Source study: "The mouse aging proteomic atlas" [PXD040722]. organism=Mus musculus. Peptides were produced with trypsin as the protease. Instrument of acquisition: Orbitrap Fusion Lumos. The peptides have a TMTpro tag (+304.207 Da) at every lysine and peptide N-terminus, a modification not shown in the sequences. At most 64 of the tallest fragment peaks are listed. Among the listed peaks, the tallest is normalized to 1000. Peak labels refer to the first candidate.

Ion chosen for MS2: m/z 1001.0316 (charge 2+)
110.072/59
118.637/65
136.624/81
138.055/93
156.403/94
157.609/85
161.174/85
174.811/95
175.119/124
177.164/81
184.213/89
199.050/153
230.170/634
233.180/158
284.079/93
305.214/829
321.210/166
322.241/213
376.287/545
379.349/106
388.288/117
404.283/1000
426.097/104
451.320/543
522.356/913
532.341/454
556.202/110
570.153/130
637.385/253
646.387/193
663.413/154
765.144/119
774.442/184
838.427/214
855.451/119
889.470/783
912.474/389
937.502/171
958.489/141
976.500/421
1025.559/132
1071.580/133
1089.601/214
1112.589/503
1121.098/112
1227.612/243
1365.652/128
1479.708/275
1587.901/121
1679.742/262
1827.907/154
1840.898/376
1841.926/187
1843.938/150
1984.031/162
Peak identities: y1 451.320, y2 522.356, y3 637.385, y4 855.451, y5 912.474, y6 1025.559, y7 1112.589, y8 1227.612, b1 404.283, b2 532.341, b3 646.387, b4 774.442, b5 889.470, b6 976.500, b10 1479.708, y4-NH3 838.427, b6-H2O 958.489, b7-H2O 1071.580, a1 376.287, intact tag 305.214
Putative peptide: VQNQDSLGW(+31.99)DAK (prob. 90%)
Modifications: dioxidation on W9
Elemental formula: C74[13C]14H139N19[15N]4O29
Error: +1.3 ppm
Backbone bonds with an ion: 11 of 11
Organism: Mus musculus
Observed mass: 2000.049 Da
Order not shown by the fragments: none